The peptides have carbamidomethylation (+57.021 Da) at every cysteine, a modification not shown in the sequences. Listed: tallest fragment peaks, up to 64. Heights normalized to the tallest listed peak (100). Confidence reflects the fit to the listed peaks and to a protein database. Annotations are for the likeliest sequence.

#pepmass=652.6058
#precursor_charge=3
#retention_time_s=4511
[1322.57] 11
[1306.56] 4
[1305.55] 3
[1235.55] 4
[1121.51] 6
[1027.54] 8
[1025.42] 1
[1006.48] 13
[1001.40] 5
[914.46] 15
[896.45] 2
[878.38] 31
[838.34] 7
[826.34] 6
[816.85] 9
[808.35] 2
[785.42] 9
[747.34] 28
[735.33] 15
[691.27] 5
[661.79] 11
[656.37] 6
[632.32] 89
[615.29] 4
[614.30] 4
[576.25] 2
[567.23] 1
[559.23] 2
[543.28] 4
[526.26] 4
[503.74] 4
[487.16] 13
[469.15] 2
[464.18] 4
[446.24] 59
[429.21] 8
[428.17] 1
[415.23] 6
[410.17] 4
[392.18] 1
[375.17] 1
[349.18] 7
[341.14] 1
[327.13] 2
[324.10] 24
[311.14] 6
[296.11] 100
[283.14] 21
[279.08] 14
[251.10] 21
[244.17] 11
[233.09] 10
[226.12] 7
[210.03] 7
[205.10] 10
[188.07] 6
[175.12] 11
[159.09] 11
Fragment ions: imm(W) (159.09) | y1 (175.12) | int. YF-CO (283.14) | a2 (296.11) | int. YF (311.14) | b2 (324.10) | int. YY (327.13) | y3 (349.18) | int. DKM (375.17) | y4-NH3 (429.21) | y4 (446.24) | int. FSND (464.18) | b3-H2O (469.15) | b3 (487.16) | y8^2 (503.74) | y5-H2O (614.30) | y5-NH3 (615.29) | y5 (632.32) | y11^2 (661.79) | y12^2 (735.33) | y6 (747.34) | y13-NH3^2 (808.35) | y13^2 (816.85) | y7 (878.38) | y8 (1006.48) | y9 (1121.51) | y10 (1235.55) | y11-NH3 (1305.55) | y11-NH3 iso1 (1306.56) | y11 (1322.57)
Best candidate: CYYFSNDKMDWPSSR
Confidence: 0.99
Other possibilities: none in contention
Mods: only the fixed ones
Molecular formula: C86H118N22O27S2
Calculated monoisotopic mass: 1954.7978 Da
Precursor mass error: -1.1 ppm
Explained intensity: 74%
Neutral mass: 1954.796 Da
Order taken from the database: C1-Y2

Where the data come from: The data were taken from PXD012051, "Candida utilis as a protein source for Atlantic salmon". The sample derives from Salmo salar. Sample details: material: blood plasma. The digesting enzyme was trypsin. For these measurements the instrument was Q Exactive.